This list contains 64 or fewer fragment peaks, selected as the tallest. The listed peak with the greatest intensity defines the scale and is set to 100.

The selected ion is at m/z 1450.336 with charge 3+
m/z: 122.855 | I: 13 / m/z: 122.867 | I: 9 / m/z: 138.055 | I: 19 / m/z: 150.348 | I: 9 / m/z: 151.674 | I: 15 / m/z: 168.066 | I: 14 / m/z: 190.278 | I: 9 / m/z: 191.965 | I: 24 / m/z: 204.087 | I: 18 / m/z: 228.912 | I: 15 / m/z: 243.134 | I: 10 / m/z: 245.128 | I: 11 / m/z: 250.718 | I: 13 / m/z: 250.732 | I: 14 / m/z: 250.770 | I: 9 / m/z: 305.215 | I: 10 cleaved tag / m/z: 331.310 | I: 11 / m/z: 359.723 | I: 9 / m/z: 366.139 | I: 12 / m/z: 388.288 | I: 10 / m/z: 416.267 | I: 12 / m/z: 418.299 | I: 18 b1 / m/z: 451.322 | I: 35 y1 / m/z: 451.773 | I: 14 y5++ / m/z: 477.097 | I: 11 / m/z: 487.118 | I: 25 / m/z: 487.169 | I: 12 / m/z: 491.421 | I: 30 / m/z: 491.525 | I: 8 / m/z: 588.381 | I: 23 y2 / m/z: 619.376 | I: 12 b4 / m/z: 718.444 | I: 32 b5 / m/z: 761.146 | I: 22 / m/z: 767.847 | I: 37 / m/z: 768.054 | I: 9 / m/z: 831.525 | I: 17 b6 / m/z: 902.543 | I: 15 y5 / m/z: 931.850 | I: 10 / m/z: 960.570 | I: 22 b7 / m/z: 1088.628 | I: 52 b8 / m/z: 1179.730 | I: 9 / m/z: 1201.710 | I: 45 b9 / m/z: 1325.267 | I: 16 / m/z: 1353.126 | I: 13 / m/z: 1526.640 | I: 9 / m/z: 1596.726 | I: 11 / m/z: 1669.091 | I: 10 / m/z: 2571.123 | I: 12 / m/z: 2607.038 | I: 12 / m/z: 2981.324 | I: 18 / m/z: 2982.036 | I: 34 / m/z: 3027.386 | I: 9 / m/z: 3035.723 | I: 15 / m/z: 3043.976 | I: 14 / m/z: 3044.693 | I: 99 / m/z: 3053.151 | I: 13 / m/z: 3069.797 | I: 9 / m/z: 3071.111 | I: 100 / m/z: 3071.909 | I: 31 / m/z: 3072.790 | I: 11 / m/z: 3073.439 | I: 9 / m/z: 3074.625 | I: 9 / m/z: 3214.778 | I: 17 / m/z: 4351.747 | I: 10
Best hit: [TMTpro]-LGGSVLEQIPFLQNC[Carbamidomethyl]EDEDS[Phospho]DEDDELDSVQHK[TMTpro] 0.90
Elemental formula: C168[13C]14H285N42[15N]4O72PS | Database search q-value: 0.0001 | Taxon: Mus musculus

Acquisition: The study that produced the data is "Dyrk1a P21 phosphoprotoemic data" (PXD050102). Species: Mus musculus. Whole brains snap-frozen, trypsin-digested, fractionated by solid-phase extraction; phosphopeptides enriched by site-specific antibody immunoaffinity (protein A beads); LC-MS/MS on Orbitrap Fusion. Sample details: material: whole brain; time: postnatal day 21; extract: phosphopeptide immunoaffinity enrichment. Cleaved with trypsin. Which instrument and fragmentation? Orbitrap Fusion and HCD.